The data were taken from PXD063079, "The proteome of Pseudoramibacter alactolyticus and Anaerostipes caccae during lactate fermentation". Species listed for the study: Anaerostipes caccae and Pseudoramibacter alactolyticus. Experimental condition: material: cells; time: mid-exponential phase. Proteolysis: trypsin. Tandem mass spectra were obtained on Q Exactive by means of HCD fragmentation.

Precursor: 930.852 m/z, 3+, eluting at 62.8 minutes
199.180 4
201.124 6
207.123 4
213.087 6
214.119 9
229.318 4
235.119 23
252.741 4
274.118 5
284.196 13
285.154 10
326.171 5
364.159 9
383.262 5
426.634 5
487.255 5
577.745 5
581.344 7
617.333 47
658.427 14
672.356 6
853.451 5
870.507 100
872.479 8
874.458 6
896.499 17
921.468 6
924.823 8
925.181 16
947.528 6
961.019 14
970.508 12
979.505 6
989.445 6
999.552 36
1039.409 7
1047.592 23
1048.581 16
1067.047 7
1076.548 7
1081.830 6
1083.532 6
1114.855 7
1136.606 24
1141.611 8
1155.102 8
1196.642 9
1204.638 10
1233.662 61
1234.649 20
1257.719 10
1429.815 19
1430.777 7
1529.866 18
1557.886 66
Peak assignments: {"internal PH-CO": 207.123, "internal DP": 213.087, "internal PH": 235.119, "b3": 284.196, "internal DPL": 326.171, "internal PHE": 364.159, "b4": 383.262, "y11(2+)": 617.333, "y6": 658.427, "y12-H2O(2+)": 672.356, "y8": 870.507, "y16(2+)": 872.479, "b16(2+)": 896.499, "y17-NH3(2+)": 921.468, "precursor-NH3(3+)": 925.181, "b17(2+)": 961.019, "y9": 999.552, "b9": 1047.592, "b19(2+)": 1067.047, "y10": 1136.606, "y20(2+)": 1155.102, "y21(2+)": 1204.638, "y11": 1233.662, "b11": 1257.719, "b13": 1429.815, "b14": 1557.886}
Peptide call: IGLVVFFRDPLTAQPHEPDVSALLR
Confidence: 0.90
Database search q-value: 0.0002
Source protein: Methylglyoxal synthase (mgsA, B0MGH0)
Precursor neutral mass: 2789.534 Da
Order not shown by the fragments: I1-L3, F6-D9, P10-L11, T12-A13, P18-D19, V20-R25